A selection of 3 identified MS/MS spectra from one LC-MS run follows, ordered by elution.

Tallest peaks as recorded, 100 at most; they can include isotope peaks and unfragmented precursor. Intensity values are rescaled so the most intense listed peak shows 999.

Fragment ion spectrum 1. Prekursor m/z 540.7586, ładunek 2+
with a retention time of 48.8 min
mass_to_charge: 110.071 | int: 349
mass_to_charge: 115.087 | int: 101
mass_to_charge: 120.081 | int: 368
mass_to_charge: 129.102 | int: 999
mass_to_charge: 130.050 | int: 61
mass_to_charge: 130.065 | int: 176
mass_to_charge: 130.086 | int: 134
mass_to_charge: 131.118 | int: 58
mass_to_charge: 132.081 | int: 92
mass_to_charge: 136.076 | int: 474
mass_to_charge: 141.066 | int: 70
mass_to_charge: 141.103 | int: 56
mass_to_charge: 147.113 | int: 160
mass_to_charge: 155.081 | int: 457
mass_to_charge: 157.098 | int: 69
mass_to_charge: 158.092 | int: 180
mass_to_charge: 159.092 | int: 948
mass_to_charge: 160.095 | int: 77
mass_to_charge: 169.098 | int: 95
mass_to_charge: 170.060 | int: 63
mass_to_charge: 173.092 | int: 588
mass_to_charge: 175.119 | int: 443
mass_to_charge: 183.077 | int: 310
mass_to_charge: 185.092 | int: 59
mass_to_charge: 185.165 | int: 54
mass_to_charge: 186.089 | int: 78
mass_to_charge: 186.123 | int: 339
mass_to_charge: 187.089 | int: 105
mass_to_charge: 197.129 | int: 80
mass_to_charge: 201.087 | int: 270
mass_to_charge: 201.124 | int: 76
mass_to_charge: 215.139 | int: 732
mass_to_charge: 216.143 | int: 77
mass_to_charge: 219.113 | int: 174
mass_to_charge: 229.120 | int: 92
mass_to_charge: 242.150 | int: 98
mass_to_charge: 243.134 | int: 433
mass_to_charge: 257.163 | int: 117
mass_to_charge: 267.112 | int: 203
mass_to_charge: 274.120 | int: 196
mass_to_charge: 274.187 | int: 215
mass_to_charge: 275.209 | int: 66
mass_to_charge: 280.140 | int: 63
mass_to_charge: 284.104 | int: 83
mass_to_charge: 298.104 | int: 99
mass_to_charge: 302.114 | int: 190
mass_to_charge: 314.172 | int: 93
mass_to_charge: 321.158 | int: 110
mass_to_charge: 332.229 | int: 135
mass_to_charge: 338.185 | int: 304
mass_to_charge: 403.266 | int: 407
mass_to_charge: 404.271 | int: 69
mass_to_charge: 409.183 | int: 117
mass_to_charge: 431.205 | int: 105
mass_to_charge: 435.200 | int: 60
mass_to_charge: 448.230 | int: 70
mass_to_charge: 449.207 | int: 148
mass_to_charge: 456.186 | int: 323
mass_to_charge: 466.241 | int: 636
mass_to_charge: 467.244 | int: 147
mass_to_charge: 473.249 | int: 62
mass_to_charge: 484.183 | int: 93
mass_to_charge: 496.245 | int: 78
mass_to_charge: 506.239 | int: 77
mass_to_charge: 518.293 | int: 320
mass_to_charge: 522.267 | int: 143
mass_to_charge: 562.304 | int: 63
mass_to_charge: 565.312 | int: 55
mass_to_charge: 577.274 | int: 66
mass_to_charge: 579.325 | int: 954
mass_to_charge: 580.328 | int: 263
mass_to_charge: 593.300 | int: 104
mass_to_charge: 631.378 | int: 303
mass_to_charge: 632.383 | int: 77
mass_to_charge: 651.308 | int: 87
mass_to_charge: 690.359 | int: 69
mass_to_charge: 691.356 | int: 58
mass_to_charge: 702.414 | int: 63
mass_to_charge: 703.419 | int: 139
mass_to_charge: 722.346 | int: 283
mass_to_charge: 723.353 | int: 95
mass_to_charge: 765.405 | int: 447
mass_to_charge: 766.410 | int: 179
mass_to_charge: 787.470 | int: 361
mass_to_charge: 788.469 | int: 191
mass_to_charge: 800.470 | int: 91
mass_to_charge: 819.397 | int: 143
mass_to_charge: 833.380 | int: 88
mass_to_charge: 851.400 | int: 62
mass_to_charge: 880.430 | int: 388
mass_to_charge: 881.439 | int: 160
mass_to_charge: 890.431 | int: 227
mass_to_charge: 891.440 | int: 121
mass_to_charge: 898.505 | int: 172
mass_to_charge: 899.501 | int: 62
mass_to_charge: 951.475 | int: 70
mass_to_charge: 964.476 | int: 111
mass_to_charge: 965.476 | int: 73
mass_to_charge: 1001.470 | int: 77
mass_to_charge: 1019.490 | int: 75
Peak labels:
| m/z | ion |
|---|---|
| 175.119 | y1 |
| 338.185 | y2 |
| 466.241 | y3 |
| 579.325 | y4 |
| 765.405 | y5 |
| 880.430 | y6 |
| 951.475 | y7 |
| 201.087 | b2 |
| 158.092 | y1-17 |
| 321.158 | y2-17 |
| 448.230 | y3-18 |
| 449.207 | y3-17 |
| 562.304 | y4-17 |
| 183.077 | b2-18 |
| 298.104 | b3-18 |
| 484.183 | b4-18 |
| 173.092 | a2 |
| 136.076 | imm(Y) |
| 159.092 | imm(W) |
| 160.095 | imm(W) M+1 |
| 467.244 | y3 M+1 |
| 580.328 | y4 M+1 |
| 766.410 | y5 M+1 |
| 881.439 | y6 M+1 |
Ranked matches:
1. EADWLQYR 0.99
Probably mixed in: LEAELAAHEPAIQGVLDAGKK, 4+, precursor 540.80. Ions: y1 147.113, b2 243.134, y2 275.209, b3 314.172, y3 332.229, y4 403.266, y5 518.293, y6 631.378, y8 787.470, b9 964.476

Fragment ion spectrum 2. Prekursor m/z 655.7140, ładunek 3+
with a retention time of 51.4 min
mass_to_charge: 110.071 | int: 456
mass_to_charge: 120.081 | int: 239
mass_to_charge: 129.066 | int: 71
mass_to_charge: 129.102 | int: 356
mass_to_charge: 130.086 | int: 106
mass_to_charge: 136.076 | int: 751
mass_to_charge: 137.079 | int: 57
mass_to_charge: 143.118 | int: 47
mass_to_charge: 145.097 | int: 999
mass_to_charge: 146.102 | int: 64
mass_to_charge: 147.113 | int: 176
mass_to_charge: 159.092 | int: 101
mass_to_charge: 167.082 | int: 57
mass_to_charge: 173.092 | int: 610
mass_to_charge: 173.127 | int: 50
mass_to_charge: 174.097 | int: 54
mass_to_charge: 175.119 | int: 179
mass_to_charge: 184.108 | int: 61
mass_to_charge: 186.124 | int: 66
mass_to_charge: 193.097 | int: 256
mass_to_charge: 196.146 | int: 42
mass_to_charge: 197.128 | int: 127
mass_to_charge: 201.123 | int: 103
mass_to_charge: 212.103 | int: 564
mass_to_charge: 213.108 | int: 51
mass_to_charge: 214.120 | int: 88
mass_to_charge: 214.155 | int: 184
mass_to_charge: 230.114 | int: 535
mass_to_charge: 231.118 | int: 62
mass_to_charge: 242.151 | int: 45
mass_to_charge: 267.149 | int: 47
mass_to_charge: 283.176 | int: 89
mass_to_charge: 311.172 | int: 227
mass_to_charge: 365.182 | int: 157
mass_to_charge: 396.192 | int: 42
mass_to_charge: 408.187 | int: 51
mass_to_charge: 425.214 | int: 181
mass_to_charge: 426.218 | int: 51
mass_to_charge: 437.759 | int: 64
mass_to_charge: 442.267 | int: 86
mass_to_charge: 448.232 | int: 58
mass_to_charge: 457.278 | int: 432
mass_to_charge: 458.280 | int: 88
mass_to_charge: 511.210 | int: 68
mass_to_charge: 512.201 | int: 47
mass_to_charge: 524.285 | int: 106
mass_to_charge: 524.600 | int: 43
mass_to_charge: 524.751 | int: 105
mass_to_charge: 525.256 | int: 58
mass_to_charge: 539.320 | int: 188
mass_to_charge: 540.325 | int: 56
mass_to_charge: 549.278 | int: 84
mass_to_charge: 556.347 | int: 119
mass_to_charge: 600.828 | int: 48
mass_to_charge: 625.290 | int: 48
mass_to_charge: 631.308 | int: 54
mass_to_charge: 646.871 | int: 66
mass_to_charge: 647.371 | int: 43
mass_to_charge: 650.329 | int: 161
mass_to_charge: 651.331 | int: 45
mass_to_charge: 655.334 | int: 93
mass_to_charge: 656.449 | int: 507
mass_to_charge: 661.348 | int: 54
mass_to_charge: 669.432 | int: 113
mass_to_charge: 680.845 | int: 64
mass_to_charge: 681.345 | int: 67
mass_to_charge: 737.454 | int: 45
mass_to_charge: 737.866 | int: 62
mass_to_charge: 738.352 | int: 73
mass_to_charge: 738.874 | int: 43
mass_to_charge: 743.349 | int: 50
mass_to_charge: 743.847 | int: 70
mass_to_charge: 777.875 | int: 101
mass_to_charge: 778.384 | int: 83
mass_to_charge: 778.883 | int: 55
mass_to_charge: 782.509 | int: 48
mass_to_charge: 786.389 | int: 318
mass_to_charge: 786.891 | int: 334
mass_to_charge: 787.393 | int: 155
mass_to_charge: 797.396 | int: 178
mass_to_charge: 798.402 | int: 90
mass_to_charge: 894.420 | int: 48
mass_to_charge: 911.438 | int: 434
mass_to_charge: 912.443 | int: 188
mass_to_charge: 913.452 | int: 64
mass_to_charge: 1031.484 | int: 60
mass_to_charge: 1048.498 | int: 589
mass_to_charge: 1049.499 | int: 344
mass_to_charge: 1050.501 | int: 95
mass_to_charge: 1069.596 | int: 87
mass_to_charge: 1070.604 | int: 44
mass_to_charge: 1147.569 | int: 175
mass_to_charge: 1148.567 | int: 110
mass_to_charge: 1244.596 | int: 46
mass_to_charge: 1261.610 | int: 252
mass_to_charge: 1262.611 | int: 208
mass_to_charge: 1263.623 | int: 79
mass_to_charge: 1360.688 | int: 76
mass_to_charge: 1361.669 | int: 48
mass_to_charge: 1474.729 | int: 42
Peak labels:
| m/z | ion |
|---|---|
| 147.113 | y1 |
| 442.267 | y4 |
| 539.320 | y5 |
| 737.454 | b7 |
| 437.759 | b8^2+ |
| 600.828 | b10^2+ |
| 129.102 | y1-18 |
| 130.086 | y1-17 |
| 110.071 | imm(H) |
| 136.076 | imm(Y) |
| 137.079 | imm(Y) M+1 |
| 540.325 | y5 M+1 |
Ranked matches:
1. KADIIPVHYYLIPPPTK 0.99
Probably mixed in: TAGYPNVNVHNFTTSWR, 3+, precursor 655.32. Ions: b2 173.092, y1 175.119, b3 230.114, y3 448.232, y4 549.278, y5 650.329, y6 797.396, y7 911.438, y8 1048.498, y9 1147.569, y10 1261.610

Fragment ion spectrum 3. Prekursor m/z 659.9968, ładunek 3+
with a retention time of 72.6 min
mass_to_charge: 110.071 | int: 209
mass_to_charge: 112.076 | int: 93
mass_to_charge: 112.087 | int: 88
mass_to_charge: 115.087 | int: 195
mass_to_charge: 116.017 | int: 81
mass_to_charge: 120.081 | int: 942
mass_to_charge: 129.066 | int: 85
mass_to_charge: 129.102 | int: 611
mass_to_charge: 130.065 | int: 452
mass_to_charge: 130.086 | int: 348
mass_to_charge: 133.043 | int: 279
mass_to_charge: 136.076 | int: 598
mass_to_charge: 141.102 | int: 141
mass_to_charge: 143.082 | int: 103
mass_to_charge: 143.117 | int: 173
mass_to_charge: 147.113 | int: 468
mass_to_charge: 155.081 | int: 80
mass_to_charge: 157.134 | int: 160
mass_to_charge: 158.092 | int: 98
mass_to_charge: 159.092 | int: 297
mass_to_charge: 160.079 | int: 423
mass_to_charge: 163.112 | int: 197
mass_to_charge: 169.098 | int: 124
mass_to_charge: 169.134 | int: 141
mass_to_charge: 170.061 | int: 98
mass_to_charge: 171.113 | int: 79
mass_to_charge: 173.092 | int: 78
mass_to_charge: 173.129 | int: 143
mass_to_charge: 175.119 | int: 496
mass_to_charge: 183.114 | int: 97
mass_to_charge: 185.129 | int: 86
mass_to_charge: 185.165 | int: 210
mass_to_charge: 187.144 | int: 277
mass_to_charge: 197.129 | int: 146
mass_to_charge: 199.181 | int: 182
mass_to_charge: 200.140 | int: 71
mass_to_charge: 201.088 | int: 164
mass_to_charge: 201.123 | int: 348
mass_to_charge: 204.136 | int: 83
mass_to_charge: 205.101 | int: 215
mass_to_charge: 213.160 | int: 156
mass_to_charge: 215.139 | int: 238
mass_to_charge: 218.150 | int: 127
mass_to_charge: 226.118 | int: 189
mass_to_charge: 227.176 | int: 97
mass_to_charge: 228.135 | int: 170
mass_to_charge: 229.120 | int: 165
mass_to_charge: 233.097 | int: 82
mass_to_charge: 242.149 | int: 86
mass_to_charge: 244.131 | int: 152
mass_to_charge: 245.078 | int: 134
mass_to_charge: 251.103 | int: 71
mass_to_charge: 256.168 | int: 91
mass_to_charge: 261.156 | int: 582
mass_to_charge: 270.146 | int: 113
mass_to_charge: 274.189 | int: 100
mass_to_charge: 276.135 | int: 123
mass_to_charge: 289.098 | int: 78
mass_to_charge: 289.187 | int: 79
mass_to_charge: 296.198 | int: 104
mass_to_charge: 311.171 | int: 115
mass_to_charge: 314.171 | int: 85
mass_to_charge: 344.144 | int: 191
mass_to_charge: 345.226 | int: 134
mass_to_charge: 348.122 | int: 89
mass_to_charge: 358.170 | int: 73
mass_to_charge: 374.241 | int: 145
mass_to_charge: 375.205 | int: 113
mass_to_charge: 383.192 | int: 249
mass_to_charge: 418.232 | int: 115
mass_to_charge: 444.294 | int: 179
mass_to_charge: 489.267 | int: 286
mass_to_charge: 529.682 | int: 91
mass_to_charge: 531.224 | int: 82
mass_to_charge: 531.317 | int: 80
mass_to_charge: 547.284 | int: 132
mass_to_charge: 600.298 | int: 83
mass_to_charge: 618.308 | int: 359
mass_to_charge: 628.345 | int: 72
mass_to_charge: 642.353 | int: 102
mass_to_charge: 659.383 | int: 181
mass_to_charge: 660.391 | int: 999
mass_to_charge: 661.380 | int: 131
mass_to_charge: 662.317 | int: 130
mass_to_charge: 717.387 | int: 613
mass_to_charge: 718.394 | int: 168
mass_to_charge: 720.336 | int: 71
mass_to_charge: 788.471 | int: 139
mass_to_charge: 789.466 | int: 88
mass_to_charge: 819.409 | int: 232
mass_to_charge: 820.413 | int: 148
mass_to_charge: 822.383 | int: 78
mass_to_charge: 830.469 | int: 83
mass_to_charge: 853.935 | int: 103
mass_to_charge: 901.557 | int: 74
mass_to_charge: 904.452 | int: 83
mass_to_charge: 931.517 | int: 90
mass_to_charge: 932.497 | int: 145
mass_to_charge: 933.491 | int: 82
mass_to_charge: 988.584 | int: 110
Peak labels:
| m/z | ion |
|---|---|
| 147.113 | y1 |
| 218.150 | y2 |
| 289.187 | y3 |
| 418.232 | y4 |
| 531.317 | y5 |
| 819.409 | y7 |
| 932.497 | y8 |
| 276.135 | b2 |
| 375.205 | b3 |
| 129.102 | y1-18 |
| 130.086 | y1-17 |
| 200.140 | y2-18 |
| 201.123 | y2-17 |
| 642.353 | y6-17 |
| 358.170 | b3-17 |
| 314.171 | int. LEA |
| 531.224 | int. C(+57.02)QLE |
| 120.081 | imm(F) |
| 133.043 | imm(C(cam)) |
| 159.092 | imm(W) |
| 820.413 | y7 M+1 |
Ranked matches:
1. QFVQWDELLC(+57.02)QLEAAK 0.99

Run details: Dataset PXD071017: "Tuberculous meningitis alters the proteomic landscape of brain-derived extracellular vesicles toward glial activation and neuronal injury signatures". Taxonomy: Oryctolagus cuniculus. Sample conditions: material: brain-derived extracellular vesicles. The protease used was trypsin. Tandem mass spectra were obtained on Orbitrap Exploris 240.